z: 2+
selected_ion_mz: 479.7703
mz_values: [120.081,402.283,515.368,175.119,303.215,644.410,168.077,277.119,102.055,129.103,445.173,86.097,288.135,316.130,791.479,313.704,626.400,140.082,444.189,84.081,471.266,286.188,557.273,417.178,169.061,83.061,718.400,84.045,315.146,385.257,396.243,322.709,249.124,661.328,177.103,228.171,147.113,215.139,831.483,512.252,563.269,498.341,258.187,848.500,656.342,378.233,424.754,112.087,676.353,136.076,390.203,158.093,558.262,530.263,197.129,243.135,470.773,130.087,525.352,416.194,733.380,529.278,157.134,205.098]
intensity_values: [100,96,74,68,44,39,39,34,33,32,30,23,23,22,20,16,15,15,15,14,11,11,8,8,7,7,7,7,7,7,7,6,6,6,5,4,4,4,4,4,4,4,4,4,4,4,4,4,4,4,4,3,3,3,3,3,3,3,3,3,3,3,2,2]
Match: [Acetyl]-ANESIVKR (55%); alternatively [Acetyl]-ANSEIVKR (45%)
The peaks leave doubt about the order of one residue pair.
Fragment assignments, assuming the first: 84.05 is Imm-E-H2O | 84.08 is Imm-K-NH3 | 86.10 is Imm-L/I | 102.06 is Imm-E | 112.09 is Imm-R-NH3 | 158.09 is y1-NH3 | 175.12 is y1 | 258.19 is y4++ | 286.19 is y2-NH3 | 303.22 is y2 | 385.26 is y3-NH3 | 402.28 is y3 | 498.34 is y4-NH3 | 515.37 is y4

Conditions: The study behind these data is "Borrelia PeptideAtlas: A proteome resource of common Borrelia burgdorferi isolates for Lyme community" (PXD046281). Derived from Borreliella burgdorferi. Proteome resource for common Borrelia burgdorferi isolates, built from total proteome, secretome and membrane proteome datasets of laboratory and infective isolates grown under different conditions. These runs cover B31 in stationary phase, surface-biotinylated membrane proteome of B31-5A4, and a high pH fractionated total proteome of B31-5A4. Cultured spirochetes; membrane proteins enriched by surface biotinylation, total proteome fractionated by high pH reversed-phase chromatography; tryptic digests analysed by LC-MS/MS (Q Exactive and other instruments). The sample: run type: fraction series; strain: B31-5A4; extract: total proteome, high pH reversed-phase fractionation; fraction: fraction 5.